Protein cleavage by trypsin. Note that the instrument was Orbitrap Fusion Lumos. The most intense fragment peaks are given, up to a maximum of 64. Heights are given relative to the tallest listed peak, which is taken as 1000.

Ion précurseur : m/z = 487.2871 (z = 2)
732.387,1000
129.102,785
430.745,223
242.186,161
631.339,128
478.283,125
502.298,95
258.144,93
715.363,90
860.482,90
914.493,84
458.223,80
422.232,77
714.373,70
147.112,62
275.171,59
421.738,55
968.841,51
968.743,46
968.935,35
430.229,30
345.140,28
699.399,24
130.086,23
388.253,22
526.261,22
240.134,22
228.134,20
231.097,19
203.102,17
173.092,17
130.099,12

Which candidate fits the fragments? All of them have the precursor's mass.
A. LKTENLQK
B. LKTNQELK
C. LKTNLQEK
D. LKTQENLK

Choice A (LKTENLQK). Matching b and y ions: 10 for A, 7 for B, 6 for C and 7 for D.

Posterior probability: 99%
Assignments:
129.102,y1-H2O
130.086,y1-NH3
147.112,y1
203.102,internal TE-CO
228.134,internal NL
231.097,internal TE
242.186,b2
258.144,y2-NH3
275.171,y2
345.140,internal TEN
388.253,y3
421.738,y7-H2O(2+)
422.232,y7-NH3(2+)
430.745,y7(2+)
458.223,internal TENL
478.283,precursor-H2O(2+)
502.298,y4
631.339,y5
699.399,b6
714.373,y6-H2O
715.363,y6-NH3
732.387,y6
860.482,y7